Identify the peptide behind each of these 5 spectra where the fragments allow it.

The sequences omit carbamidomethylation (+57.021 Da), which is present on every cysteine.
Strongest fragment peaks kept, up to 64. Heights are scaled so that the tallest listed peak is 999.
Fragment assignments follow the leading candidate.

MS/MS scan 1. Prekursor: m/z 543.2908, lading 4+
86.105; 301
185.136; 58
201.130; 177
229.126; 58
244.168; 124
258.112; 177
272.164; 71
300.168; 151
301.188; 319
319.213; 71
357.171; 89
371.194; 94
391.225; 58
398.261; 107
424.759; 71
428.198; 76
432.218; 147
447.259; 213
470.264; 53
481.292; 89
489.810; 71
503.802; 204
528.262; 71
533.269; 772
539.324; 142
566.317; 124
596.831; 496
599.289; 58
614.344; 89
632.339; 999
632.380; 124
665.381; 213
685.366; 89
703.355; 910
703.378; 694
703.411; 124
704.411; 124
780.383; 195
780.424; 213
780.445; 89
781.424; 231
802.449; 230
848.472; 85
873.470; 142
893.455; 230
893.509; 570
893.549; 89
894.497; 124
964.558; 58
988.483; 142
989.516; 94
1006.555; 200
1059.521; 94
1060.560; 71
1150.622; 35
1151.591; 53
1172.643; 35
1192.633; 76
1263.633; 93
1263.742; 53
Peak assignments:
272.164: y2 +PR
964.558: y9
539.324: y10^2 +L
1192.633: y11 +D
596.831: y11^2
665.381: y12^2 +H
300.168: b3 +GNK
371.194: b4 +A
1263.633: b12
632.339: b12^2
989.516: b19-H2O^2
Suggested sequence: GNKAGVQWHDLGSLQPLPPR [90%]
Modifications: none
Cleavages seen: 8 of 19
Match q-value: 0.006
Source protein: Isoform 3 of Mitogen-activated protein kinase kinase kinase 15 (MAP3K15, Q6ZN16-3)
Measured neutral mass: 2169.134 Da

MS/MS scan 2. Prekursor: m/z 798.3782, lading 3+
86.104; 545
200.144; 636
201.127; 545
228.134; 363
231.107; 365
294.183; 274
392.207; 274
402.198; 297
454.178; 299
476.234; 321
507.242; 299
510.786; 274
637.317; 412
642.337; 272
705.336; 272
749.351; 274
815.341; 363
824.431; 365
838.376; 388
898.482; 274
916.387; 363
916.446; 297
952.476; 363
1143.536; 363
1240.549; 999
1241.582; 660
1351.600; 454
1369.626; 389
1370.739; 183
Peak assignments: no assignments
Suggested sequence: none found
Measured neutral mass: 2392.113 Da

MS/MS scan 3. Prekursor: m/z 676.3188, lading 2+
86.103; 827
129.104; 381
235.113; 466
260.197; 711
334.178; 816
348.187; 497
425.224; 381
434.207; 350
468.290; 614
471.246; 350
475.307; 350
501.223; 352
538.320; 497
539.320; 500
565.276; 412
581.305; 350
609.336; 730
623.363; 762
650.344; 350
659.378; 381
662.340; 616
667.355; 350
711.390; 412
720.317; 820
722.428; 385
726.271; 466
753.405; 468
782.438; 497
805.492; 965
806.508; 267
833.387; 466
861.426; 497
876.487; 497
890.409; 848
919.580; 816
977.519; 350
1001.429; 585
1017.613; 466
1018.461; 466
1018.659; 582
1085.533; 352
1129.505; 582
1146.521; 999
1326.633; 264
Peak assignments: no assignments
Suggested sequence: no peptide assigned
Measured neutral mass: 1350.623 Da

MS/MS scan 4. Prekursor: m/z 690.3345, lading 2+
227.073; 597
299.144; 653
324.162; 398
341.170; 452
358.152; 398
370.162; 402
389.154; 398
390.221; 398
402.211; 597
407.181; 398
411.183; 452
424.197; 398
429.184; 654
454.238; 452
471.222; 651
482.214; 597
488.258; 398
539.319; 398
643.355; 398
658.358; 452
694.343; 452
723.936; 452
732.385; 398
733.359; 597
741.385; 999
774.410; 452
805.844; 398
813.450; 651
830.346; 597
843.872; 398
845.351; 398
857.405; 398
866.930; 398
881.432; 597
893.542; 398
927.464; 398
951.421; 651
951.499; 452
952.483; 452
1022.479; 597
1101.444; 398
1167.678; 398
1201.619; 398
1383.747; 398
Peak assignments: no assignments
Suggested sequence: unidentified
Measured neutral mass: 1378.654 Da

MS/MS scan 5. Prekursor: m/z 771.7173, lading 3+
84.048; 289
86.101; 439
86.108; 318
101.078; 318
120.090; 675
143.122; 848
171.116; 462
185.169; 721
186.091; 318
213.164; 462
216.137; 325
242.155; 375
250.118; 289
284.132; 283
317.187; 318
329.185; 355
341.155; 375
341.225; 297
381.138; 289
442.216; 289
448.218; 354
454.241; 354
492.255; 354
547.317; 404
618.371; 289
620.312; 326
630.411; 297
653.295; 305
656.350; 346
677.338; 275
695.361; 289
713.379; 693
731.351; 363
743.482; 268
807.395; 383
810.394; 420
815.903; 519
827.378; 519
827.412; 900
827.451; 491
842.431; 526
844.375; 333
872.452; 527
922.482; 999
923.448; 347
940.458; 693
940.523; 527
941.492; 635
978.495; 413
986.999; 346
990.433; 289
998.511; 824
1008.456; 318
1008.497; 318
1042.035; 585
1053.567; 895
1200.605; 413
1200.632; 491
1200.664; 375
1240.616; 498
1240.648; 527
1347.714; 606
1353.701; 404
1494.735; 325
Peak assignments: no assignments
Suggested sequence: none found
Measured neutral mass: 2312.130 Da

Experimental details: Organism: Homo sapiens. Tryptic digest of 4 µg cell lysate injected directly onto a 2 m, 100 µm i.d. monolithic silica C18 capillary column; 8 h gradient at 500 nL/min; TripleTOF 5600; triplicate measurements. The digesting enzyme was trypsin. Source instrument: TripleTOF 5600.